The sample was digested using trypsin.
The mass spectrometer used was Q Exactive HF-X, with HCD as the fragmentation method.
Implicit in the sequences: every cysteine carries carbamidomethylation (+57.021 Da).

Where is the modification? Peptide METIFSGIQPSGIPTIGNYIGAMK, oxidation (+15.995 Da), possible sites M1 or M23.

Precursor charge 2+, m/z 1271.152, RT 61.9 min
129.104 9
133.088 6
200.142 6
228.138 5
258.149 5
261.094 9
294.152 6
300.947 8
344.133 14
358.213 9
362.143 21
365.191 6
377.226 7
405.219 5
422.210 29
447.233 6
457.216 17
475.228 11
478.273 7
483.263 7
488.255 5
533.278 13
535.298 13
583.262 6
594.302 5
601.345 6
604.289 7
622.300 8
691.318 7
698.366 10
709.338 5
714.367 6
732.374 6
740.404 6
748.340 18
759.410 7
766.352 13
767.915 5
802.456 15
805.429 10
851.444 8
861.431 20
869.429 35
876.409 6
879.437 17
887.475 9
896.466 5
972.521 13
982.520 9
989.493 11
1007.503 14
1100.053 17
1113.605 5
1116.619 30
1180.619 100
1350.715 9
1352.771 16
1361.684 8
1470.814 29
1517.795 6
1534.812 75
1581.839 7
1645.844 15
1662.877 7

It is M23, and not M1, that fits y8+ at 869.429, y11+ at 1180.619 and y15+ at 1534.812. The location is M23: METIFSGIQPSGIPTIGNYIGAM[Oxidation]K.

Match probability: 0.99
Annotated peaks: 1180.62 -> y11+, 1534.81 -> y15+, 869.43 -> y8+, 1116.62 -> y11-CH4SO+, 1470.81 -> y15-CH4SO+, 422.21 -> y4+, 362.14 -> b3+, 861.43 -> b8-H2O+, 748.34 -> b7-H2O+, 879.44 -> b8+, 457.22 -> b4-H2O+, 1645.84 -> y16-NH3+, 1007.50 -> b9+, 344.13 -> b3-H2O+, 535.30 -> y5+, 766.35 -> b7+, 475.23 -> b4+, 989.49 -> b9-H2O+, 698.37 -> y6+, 805.43 -> y8-CH4SO+, 358.21 -> y4-CH4SO+, 1350.72 -> y13+, 261.09 -> b2+, 129.10 -> y1-H2O+, 982.52 -> y9+, 1361.68 -> b13+, 851.44 -> a8+, 622.30 -> b5+, 604.29 -> b5-H2O+, 691.32 -> b6-H2O+, 483.26 -> PTIGN internal, 1662.88 -> y16+, 447.23 -> a4+, 294.15 -> y2+, 365.19 -> y3+, 1517.80 -> y15-NH3+, 405.22 -> IFSG internal, 709.34 -> b6+, 258.15 -> SGI internal, 594.30 -> a5+, 767.92 -> y15++